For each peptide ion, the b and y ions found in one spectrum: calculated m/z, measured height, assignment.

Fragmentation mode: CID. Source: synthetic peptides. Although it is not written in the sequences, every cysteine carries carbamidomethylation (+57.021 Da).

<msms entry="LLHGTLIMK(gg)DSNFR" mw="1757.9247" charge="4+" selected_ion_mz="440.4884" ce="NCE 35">
<peaks>
<p mz="175.119" intensity="1" assignment="y1"/>
<p mz="227.175" intensity="1" assignment="b2"/>
<p mz="261.655" intensity="2" assignment="b5 2+"/>
<p mz="262.135" intensity="2" assignment="y4 2+"/>
<p mz="318.197" intensity="5" assignment="b6 2+"/>
<p mz="319.648" intensity="2" assignment="y5 2+"/>
<p mz="322.187" intensity="5" assignment="y2"/>
<p mz="337.827" intensity="11" assignment="y7 3+"/>
<p mz="364.234" intensity="1" assignment="b3"/>
<p mz="374.739" intensity="11" assignment="b7 2+"/>
<p mz="375.522" intensity="26" assignment="y8 3+"/>
<p mz="412.897" intensity="8" assignment="b10 3+"/>
<p mz="421.256" intensity="6" assignment="b4"/>
<p mz="479.922" intensity="1" assignment="b12 3+"/>
<p mz="506.237" intensity="100" assignment="y7 2+"/>
<p mz="511.593" intensity="5" assignment="y12 3+"/>
<p mz="522.303" intensity="5" assignment="b5"/>
<p mz="523.262" intensity="8" assignment="y4"/>
<p mz="528.945" intensity="2" assignment="b13 3+"/>
<p mz="549.287" intensity="10" assignment="y13 3+"/>
<p mz="561.329" intensity="13" assignment="b9 2+"/>
<p mz="562.779" intensity="20" assignment="y8 2+"/>
<p mz="618.842" intensity="4" assignment="b10 2+"/>
<p mz="619.322" intensity="6" assignment="y9 2+"/>
<p mz="635.388" intensity="27" assignment="b6"/>
<p mz="638.289" intensity="5" assignment="y5"/>
<p mz="748.472" intensity="5" assignment="b7"/>
<p mz="766.886" intensity="2" assignment="y12 2+"/>
</peaks>
</msms>

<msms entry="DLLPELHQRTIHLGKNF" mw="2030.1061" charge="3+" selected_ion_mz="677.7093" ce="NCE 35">
<peaks>
<p mz="229.118" intensity="4" assignment="b2"/>
<p mz="342.202" intensity="2" assignment="b3"/>
<p mz="578.330" intensity="1" assignment="y5"/>
<p mz="602.328" intensity="10" assignment="b10 2+"/>
<p mz="607.344" intensity="1" assignment="y10 2+"/>
<p mz="715.389" intensity="2" assignment="y6"/>
<p mz="727.399" intensity="2" assignment="b12 2+"/>
<p mz="732.415" intensity="2" assignment="y12 2+"/>
<p mz="783.941" intensity="2" assignment="b13 2+"/>
<p mz="796.936" intensity="1" assignment="y13 2+"/>
<p mz="845.463" intensity="100" assignment="y14 2+"/>
<p mz="876.499" intensity="5" assignment="b15 2+"/>
<p mz="902.005" intensity="12" assignment="y15 2+"/>
<p mz="933.521" intensity="1" assignment="b16 2+"/>
</peaks>
</msms>

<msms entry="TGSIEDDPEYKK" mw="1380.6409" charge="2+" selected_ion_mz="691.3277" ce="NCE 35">
<peaks>
<p mz="246.108" intensity="3" assignment="b3"/>
<p mz="275.208" intensity="2" assignment="y2"/>
<p mz="359.193" intensity="2" assignment="b4"/>
<p mz="438.271" intensity="10" assignment="y3"/>
<p mz="488.235" intensity="4" assignment="b5"/>
<p mz="512.235" intensity="2" assignment="y8 2+"/>
<p mz="567.314" intensity="3" assignment="y4"/>
<p mz="568.777" intensity="12" assignment="y9 2+"/>
<p mz="603.262" intensity="17" assignment="b6"/>
<p mz="612.293" intensity="21" assignment="y10 2+"/>
<p mz="640.804" intensity="7" assignment="y11 2+"/>
<p mz="664.366" intensity="100" assignment="y5"/>
<p mz="718.289" intensity="40" assignment="b7"/>
<p mz="779.393" intensity="24" assignment="y6"/>
<p mz="894.420" intensity="24" assignment="y7"/>
<p mz="944.384" intensity="8" assignment="b9"/>
<p mz="1023.463" intensity="31" assignment="y8"/>
<p mz="1107.448" intensity="4" assignment="b10"/>
<p mz="1136.547" intensity="5" assignment="y9"/>
<p mz="1235.543" intensity="3" assignment="b11"/>
</peaks>
</msms>

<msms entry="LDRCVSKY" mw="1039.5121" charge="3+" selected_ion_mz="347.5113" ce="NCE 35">
<peaks>
<p mz="182.081" intensity="2" assignment="y1"/>
<p mz="229.118" intensity="3" assignment="b2"/>
<p mz="273.129" intensity="2" assignment="b4 2+"/>
<p mz="322.663" intensity="3" assignment="b5 2+"/>
<p mz="397.208" intensity="15" assignment="y3"/>
<p mz="406.708" intensity="23" assignment="y6 2+"/>
<p mz="430.226" intensity="1" assignment="b7 2+"/>
<p mz="464.221" intensity="100" assignment="y7 2+"/>
<p mz="496.277" intensity="2" assignment="y4"/>
</peaks>
</msms>

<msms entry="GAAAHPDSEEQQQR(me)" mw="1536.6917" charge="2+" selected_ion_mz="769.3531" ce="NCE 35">
<peaks>
<p mz="408.199" intensity="29" assignment="b5"/>
<p mz="445.252" intensity="3" assignment="y3"/>
<p mz="505.252" intensity="1" assignment="b6"/>
<p mz="565.757" intensity="3" assignment="y9 2+"/>
<p mz="573.310" intensity="3" assignment="y4"/>
<p mz="620.279" intensity="6" assignment="b7"/>
<p mz="634.287" intensity="7" assignment="y10 2+"/>
<p mz="669.805" intensity="7" assignment="y11 2+"/>
<p mz="702.353" intensity="8" assignment="y5"/>
<p mz="705.324" intensity="7" assignment="y12 2+"/>
<p mz="831.396" intensity="2" assignment="y6"/>
<p mz="836.353" intensity="2" assignment="b9"/>
<p mz="918.428" intensity="11" assignment="y7"/>
<p mz="965.396" intensity="4" assignment="b10"/>
<p mz="1033.454" intensity="7" assignment="y8"/>
<p mz="1130.507" intensity="100" assignment="y9"/>
<p mz="1221.513" intensity="3" assignment="b12"/>
<p mz="1267.566" intensity="3" assignment="y10"/>
<p mz="1349.572" intensity="4" assignment="b13"/>
</peaks>
</msms>